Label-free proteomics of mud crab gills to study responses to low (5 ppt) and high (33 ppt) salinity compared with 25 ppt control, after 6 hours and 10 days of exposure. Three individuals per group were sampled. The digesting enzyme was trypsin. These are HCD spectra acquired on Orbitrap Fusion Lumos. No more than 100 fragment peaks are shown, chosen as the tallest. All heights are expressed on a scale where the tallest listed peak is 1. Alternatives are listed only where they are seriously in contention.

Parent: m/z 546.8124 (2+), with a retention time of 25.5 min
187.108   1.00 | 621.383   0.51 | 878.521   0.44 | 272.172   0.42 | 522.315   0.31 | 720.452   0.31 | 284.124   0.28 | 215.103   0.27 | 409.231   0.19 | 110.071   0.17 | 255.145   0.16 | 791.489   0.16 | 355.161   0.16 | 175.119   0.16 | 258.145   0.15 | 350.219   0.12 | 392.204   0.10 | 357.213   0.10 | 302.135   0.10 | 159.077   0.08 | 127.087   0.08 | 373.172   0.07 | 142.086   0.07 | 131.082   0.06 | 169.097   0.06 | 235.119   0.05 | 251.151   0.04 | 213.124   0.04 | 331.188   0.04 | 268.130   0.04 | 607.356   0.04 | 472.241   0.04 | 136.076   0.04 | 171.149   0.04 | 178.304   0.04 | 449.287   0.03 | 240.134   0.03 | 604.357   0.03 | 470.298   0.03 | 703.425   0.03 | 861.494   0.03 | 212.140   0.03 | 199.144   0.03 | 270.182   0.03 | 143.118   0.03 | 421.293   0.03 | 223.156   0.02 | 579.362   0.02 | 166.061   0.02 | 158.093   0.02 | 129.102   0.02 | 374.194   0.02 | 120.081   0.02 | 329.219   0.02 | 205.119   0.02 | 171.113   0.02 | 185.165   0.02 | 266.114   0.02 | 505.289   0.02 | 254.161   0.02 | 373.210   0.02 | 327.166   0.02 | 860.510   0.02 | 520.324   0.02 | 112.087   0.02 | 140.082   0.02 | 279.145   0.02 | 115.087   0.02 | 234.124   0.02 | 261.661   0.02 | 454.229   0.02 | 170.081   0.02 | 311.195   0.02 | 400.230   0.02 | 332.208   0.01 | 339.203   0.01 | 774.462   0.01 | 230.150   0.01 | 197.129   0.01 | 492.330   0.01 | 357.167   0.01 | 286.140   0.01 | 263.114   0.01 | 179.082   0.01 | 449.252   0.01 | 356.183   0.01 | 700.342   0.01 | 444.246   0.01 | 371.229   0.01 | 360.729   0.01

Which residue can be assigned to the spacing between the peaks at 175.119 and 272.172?
Gap 97.053: proline (P), residue mass 97.053.

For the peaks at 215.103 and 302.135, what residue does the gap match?
The spacing comes out at 87.032. That corresponds to serine (S), residue mass 87.032.

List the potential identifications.
- DVSAVVIHPR 0.99

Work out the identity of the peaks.
| m/z | ion |
|---|---|
| 175.119 | y1 +R |
| 272.172 | y2 +P |
| 409.231 | y3 +H |
| 522.315 | y4 +I |
| 621.383 | y5 +V |
| 311.195 | y5^2+ |
| 720.452 | y6 +V |
| 360.729 | y6^2+ |
| 791.489 | y7 +A |
| 878.521 | y8 +S |
| 215.103 | b2 +DV |
| 302.135 | b3 +S |
| 373.172 | b4 +A |
| 472.241 | b5 +V |
| 158.093 | y1-NH3 |
| 254.161 | y2-H2O |
| 255.145 | y2-NH3 |
| 392.204 | y3-NH3 |
| 505.289 | y4-NH3 |
| 604.357 | y5-NH3 |
| 703.425 | y6-NH3 |
| 774.462 | y7-NH3 |
| 860.510 | y8-H2O |
| 861.494 | y8-NH3 |
| 284.124 | b3-H2O |
| 355.161 | b4-H2O |
| 454.229 | b5-H2O |
| 187.108 | a2 |
| 444.246 | a5 |
| 131.082 | int SA-CO |
| 143.118 | int AV-CO |
| 159.077 | int SA |
| 171.113 | int AV |
| 171.149 | int VV-CO |
| 199.144 | int VV |
| 223.156 | int IH-CO |
| 235.119 | int HP |
| 240.134 | int VSA-H2O |
| 251.151 | int IH |
| 258.145 | int VSA |
| 270.182 | int AVV |
| 350.219 | int VIH |
| 357.213 | int VSAV |
| 449.287 | int VVIH |
| 110.071 | immonium H |
| 112.087 | immonium R-NH3 |

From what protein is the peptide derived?
Serine proteinase-like protein (O3P69_010878, D6N3A2), residues 185 to 194 (other genes whose proteins hold it: 1).

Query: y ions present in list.
y1, y2, y3, y4, y5, y6, y7 and y8.

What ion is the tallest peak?
Ion a2 is the peak at m/z 187.108: the first 2 residues (DV), charge 1+, minus CO.